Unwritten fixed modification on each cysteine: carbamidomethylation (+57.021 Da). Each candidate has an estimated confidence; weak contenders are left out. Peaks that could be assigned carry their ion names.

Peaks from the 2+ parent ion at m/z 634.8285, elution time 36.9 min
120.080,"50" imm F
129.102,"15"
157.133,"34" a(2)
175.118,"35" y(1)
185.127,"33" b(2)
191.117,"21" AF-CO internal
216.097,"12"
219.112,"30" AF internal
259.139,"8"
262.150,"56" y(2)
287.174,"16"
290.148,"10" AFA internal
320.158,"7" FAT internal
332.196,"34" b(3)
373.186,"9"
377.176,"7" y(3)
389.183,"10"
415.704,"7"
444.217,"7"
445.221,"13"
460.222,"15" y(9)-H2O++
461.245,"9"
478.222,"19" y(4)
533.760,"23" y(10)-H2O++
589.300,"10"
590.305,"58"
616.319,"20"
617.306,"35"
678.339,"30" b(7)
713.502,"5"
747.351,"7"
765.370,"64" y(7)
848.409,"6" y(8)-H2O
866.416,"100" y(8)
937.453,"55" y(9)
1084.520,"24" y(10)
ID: LAFATSSLTDSR [very strong]
Mods: none
Chemical formula: C54H89N15O20
Theoretical neutral mass: 1267.6408 Da
Precursor mass error: +1.3 ppm
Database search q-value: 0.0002
Precursor neutral mass: 1267.642 Da

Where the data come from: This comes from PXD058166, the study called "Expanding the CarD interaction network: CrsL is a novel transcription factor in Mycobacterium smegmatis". Sample species: Mycolicibacterium smegmatis. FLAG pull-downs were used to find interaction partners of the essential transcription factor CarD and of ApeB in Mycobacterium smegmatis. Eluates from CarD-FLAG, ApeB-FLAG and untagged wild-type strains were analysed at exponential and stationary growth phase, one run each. Anti-FLAG M2 resin immunoprecipitation from lysates, elution with 3x FLAG peptide, tryptic digestion; nanoLC on Acclaim PepMap100 50 cm column coupled to Orbitrap Fusion Lumos, label-free. Sample conditions: material: cells; genotype: CarD-FLAG; treatment: anhydrotetracycline induction; dose: 1 ng/mL anhydrotetracycline; time: stationary phase (24 h); medium: Middlebrook 7H9 with 0.2% glycerol and 0.05% Tween 80; extract: anti-FLAG immunoprecipitation eluate. Protease: trypsin. The spectra come from Orbitrap Fusion Lumos, and fragmentation was by HCD.